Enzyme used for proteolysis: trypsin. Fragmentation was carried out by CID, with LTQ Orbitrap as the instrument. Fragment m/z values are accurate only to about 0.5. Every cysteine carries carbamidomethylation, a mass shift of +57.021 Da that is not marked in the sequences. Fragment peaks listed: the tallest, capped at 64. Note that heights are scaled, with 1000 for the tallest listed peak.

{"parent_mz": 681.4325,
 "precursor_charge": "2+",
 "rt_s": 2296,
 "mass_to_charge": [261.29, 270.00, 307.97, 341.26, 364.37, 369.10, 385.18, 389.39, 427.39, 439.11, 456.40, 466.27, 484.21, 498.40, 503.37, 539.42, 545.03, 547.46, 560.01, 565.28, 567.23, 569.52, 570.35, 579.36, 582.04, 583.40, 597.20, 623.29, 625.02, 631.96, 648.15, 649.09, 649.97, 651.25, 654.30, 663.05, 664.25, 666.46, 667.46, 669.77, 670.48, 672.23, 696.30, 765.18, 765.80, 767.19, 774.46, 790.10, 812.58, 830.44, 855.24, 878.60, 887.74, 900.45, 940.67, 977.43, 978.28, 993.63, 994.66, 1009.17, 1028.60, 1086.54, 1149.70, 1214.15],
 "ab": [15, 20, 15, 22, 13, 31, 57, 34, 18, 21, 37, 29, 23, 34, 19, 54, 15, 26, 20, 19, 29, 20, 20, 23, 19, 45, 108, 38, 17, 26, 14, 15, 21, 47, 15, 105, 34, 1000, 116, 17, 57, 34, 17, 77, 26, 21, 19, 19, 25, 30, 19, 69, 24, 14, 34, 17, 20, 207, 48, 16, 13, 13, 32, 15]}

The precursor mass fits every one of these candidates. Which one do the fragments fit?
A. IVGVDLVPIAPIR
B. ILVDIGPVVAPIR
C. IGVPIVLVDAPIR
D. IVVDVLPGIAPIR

A, peptide IVGVDLVPIAPIR.

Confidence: firm
Labelled peaks: 385.18 is y3, 666.46 is y6, 993.63 is y9, 1149.70 is y11, 369.10 is b4, 484.21 is b5, 597.20 is b6, 466.27 is b5-H2O, 579.36 is b6-H2O, 341.26 is a4, 667.46 is y6 isotope, 994.66 is y9 isotope